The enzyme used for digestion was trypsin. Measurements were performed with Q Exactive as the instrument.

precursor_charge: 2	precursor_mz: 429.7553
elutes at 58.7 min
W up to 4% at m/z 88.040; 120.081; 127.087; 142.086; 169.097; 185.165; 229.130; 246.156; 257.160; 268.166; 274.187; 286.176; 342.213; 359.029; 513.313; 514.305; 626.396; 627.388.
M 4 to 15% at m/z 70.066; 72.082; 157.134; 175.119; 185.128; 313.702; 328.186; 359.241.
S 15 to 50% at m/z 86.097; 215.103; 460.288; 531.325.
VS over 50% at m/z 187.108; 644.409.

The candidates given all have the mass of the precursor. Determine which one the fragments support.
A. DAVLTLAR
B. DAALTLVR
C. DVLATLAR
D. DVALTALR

It is C, DVLATLAR. b and y ions matched in the spectrum: 4 for A, 2 for B, 8 for C and 5 for D.

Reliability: 0.95
Marked peaks: 72.082 [imm V], 86.097 [imm L/I], 88.040 [a1+], 157.134 [int. LA-CO], 175.119 [y1+], 185.128 [int. LA], 187.108 [a2+], 215.103 [b2+], 229.130 [y2-NH3+], 246.156 [y2+], 257.160 [y5-H2O++], 268.166 [int. LAT-H2O], 286.176 [int. LAT], 313.702 [y6-H2O++], 328.186 [b3+], 342.213 [y3-NH3+], 359.241 [y3+], 460.288 [y4+], 513.313 [y5-H2O+], 531.325 [y5+], 626.396 [y6-H2O+], 627.388 [y6-NH3+], 644.409 [y6+]